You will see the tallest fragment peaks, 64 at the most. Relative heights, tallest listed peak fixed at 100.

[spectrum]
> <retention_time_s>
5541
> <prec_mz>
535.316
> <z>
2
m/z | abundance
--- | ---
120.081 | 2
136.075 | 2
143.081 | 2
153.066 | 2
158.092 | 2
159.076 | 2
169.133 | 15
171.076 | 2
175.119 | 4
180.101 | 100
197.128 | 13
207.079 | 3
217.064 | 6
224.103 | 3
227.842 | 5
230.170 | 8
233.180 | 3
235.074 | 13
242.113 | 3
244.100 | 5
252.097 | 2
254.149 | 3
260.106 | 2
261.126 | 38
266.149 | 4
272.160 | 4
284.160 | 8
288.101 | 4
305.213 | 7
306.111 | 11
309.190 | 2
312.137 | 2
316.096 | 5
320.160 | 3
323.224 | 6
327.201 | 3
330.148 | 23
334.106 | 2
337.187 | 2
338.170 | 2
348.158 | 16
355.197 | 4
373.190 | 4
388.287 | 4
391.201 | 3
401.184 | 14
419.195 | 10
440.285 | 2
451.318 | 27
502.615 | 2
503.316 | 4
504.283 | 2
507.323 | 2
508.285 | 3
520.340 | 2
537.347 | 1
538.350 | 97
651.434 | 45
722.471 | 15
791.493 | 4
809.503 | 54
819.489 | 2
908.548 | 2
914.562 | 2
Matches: {"LM[Oxidation]SAISK[TMTpro]": "confident, 99%"}
Monoisotopic mass: 1068.6174 Da
Matched intensity: 67%
Backbone bonds with an ion: 5 of 6
Source protein: Fatty acid synthase (FASN, P49327)
Position in protein: 1872-1878
Species: Homo sapiens
Precursor neutral mass: 1068.617 Da
Stretches of unproven order: L1-M2
Interpreted peaks: y1 at 451.318, y2 at 538.350, y3 at 651.434, y4 at 722.471, y5 at 809.503, b2 at 261.126, b3 at 348.158, b4 at 419.195, y2-H2O at 520.340, y5-H2O at 791.493, b2-CH4SO at 197.128, b3-CH4SO at 284.160, b3-H2O at 330.148, b4-CH4SO at 355.197, b4-H2O at 401.184, a3 at 320.160, a4 at 391.201, parent-CH4SO^2 at 503.316, int(SA) at 159.076, int(M[Oxidation]S-CO) at 207.079, int(M[Oxidation]S-H2O) at 217.064, int(M[Oxidation]S) at 235.074, int(SAI-H2O) at 254.149, int(SAI) at 272.160, int(M[Oxidation]SA-H2O) at 288.101, int(M[Oxidation]SA) at 306.111, tag ion at 305.213

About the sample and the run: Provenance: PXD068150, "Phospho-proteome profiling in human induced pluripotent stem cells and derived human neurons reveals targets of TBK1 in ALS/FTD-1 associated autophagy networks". Taxonomy: Homo sapiens. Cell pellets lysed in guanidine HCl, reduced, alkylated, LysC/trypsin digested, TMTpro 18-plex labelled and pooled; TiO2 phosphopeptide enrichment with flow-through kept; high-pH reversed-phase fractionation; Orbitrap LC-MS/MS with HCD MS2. Sample conditions: method: TMTpro 18-plex, Orbitrap HCD MS2. The sample was digested using trypsin. Fragmentation technique: HCD.